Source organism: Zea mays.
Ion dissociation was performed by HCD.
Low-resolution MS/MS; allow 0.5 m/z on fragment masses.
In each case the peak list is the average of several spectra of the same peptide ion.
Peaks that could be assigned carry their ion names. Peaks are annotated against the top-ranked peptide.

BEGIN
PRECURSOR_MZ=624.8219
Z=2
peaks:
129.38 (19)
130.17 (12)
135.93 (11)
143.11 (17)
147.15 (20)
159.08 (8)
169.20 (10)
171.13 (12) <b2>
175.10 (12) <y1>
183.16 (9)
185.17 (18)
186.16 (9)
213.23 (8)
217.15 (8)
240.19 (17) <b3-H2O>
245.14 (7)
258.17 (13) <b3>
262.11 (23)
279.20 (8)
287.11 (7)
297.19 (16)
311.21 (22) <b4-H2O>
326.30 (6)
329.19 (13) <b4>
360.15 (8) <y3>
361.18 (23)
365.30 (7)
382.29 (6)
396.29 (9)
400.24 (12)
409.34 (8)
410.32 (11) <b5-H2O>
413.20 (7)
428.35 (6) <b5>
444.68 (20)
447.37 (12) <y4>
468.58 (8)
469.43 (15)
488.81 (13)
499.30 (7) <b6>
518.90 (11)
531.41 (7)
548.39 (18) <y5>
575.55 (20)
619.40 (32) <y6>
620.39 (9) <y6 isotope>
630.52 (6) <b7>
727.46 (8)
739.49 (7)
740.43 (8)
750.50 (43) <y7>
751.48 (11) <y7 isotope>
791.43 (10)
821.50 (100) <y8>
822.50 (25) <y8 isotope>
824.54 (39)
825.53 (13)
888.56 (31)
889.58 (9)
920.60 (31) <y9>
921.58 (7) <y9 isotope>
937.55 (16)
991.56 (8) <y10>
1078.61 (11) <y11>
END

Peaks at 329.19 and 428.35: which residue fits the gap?
Subtraction gives 99.16, which matches the residue mass of valine (V) (99.07).

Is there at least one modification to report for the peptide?
No.

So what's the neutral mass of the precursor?
1247.629 Da [(m/z − 1.00728) × 2].

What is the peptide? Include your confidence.
1. GLSAVAMATSGQR (0.99)

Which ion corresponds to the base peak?
What appears at m/z 821.50 is y8, namely the last 8 residues (AMATSGQR), charge 1+.

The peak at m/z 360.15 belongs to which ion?
m/z 360.15 = y3; the last 3 residues (GQR), charge 1+.

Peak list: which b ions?
b2, b3, b4, b5, b6 and b7.

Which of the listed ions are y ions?
y1, y3, y4, y5, y6, y7, y8, y9, y10 and y11.